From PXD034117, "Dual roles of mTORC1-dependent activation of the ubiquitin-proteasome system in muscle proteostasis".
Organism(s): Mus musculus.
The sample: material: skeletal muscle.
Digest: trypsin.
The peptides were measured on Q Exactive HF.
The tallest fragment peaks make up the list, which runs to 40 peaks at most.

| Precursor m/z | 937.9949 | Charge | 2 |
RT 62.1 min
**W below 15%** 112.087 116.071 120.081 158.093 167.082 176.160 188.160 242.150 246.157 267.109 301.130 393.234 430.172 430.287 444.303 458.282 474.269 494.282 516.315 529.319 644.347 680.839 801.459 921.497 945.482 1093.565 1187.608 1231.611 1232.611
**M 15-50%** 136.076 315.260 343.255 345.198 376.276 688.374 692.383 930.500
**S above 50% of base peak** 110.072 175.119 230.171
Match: (tmt)-LTEDLEYHELLDR
Est. probability: 99%
Formula: C80[13C]4H132N19[15N]O28
Calculated monoisotopic mass: 1873.9624 Da
Stretches of unproven order: E3-D4, H8-E9, L10-D12
Fragment ions: y1 175.12, y4 516.32, y7 945.48, y9 1187.61, b1 343.26, b2 444.30, b4 688.37, b5 801.46, b6 930.50, b7 1093.57, y1-NH3 158.09, a1 315.26, int. HE 267.11, int. YH 301.13, int. EYH 430.17, imm. H 110.07, imm. R-NH3 112.09, imm. Y 136.08, whole tag 230.17